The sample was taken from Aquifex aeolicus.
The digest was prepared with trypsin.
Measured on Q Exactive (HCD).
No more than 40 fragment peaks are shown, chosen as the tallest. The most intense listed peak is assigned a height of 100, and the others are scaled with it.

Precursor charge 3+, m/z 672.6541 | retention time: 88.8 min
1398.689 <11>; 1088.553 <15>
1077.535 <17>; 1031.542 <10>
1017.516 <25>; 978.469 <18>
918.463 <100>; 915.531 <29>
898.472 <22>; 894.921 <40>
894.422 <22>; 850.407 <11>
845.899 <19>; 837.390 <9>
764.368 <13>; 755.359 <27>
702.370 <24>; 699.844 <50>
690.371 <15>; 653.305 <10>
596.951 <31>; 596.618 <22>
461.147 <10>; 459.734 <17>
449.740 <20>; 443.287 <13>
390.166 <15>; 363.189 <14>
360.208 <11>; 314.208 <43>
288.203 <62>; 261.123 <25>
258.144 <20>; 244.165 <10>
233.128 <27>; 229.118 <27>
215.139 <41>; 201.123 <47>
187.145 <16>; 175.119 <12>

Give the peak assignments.
175.119 y1; 288.203 y2; 690.371 y6; 850.407 y7; 978.469 y8; 1077.535 y9; 1398.689 y12; 699.844 y12(2+); 764.368 y13(2+); 845.899 y14(2+); 894.422 y15(2+); 596.618 y15(3+); 229.118 b2; 755.359 y13-H2O(2+); 837.390 y14-NH3(2+); 201.123 a2; 390.166 internal EPY; 596.951 y15(3+) 13C; 894.921 y15(2+) 13C

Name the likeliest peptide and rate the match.
VEPYEPSHVQC[+57.0215]SSLDLR 0.99